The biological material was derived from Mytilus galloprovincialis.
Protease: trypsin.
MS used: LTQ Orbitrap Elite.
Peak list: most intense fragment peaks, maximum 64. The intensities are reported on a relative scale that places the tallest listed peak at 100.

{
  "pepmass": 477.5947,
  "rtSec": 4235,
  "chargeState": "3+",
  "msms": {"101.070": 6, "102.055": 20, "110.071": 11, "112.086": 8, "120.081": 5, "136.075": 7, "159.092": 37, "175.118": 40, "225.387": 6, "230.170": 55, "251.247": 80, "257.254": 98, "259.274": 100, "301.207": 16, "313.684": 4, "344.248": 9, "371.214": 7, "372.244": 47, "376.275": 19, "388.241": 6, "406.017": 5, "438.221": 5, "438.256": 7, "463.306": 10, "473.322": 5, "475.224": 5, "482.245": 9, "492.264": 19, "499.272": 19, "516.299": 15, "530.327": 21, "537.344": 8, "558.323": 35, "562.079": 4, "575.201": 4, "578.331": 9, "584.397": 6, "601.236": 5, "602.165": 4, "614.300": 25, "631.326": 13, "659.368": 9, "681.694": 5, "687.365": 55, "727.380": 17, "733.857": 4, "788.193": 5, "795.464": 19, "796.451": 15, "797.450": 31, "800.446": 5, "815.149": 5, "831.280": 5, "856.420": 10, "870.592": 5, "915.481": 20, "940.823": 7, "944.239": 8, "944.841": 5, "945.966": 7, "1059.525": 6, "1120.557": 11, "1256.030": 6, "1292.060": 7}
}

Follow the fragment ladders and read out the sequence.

The precursor is at m/z 477.5947, its charge is 3+, and its neutral mass is 1429.762 Da.

We read the y series from the C-terminus, starting from water plus a proton (19.018):
y1 175.118: +156.100 = R
y3 388.241: +213.123 = perhaps G + R, or N + V (order unknown)
y4 516.299: +128.058 = Q
y5 631.326: +115.027 = D
y(n) 1059.525: +428.199 = an unassigned stretch
Delta mass, final y ion to intact peptide (MH+): 371.24 = a mass that would fit A + A, after taking off the terminal +229.16

Beginning at a proton (1.007), read the b ions from the N-terminus:
b1 301.207: +300.200 = A with the terminal +229.16
b2 372.244: +71.037 = A
b3 558.323: +186.079 = W
b4 687.365: +129.042 = E
b5 800.446: +113.081 = L/I
b6 915.481: +115.035 = D

Result: (tmt)-AAWELDQ[213.123 Da]R, incomplete where a mass is shown. Read L as L or I.

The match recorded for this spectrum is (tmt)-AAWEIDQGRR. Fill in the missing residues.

213.123: GR, 213.123 by calculation
Its calculated mass is 1429.763 Da, and the precursor gives 1429.762.

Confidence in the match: confident
Assigned peaks:
m/z 687.365: b4
m/z 230.170: cleaved tag
m/z 372.244: b2
m/z 175.118: y1
m/z 159.092: imm W
m/z 558.323: b3
m/z 614.300: y5-NH3
m/z 530.327: a3
m/z 915.481: b6
m/z 102.055: imm E
m/z 499.272: y4-NH3
m/z 727.380: y6-NH3
m/z 301.207: b1
m/z 516.299: y4
m/z 631.326: y5
m/z 856.420: y7-NH3
m/z 344.248: a2
m/z 659.368: a4
m/z 112.086: imm R-NH3
m/z 371.214: y3-NH3
m/z 388.241: y3
m/z 101.070: imm Q
m/z 1059.525: y8
m/z 800.446: b5